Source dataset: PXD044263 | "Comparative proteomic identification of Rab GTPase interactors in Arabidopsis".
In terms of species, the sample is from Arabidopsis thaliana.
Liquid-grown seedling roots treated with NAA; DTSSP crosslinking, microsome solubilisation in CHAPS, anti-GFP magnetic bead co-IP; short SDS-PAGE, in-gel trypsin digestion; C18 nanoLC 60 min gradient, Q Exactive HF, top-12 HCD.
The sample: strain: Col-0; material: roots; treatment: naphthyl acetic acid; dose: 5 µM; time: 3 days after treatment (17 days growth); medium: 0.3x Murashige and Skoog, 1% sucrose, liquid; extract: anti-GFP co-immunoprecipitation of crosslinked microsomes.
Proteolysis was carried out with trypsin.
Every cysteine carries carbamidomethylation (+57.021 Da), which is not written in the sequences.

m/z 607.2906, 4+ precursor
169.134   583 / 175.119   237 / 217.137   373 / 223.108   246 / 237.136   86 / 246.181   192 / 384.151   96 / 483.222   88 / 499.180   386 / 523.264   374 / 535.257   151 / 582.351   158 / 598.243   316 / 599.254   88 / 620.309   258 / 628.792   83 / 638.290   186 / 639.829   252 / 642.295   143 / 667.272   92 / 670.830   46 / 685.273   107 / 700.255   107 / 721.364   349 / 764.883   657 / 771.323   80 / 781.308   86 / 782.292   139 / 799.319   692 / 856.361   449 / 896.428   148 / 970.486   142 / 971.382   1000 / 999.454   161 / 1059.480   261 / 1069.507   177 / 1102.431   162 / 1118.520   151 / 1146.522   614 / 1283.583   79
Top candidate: VPGDNDSNVSYSQDRYVFHVK (0.90)
Modifications: none
Precursor mass error: +1.4 ppm
Intensity explained: 41%
Backbone bonds with an ion: 8 of 20
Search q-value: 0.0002
Protein's organism: Arabidopsis thaliana
Precursor neutral mass: 2425.133 Da
Stretches of unproven order: V1-N5, S12-H19, V20-K21
Ions assigned: 169.134 [a2+]; 246.181 [y2+]; 384.151 [internal PGDN]; 483.222 [b5+]; 499.180 [internal PGDND]; 598.243 [b6+]; 639.829 [y10++]; 667.272 [b7-H2O+]; 685.273 [b7+]; 721.364 [y11++]; 764.883 [y12++]; 771.323 [a8+]; 781.308 [b8-H2O+]; 782.292 [b8-NH3+]; 799.319 [b8+]
Probable co-eluting peptide: LMDSMDSFNR (2+, m/z 608.26): 175.119 [y1+]; 523.264 [y4+]; 638.290 [y5+]; 856.361 [y7+]; 971.382 [y8+]; 1102.431 [y9+]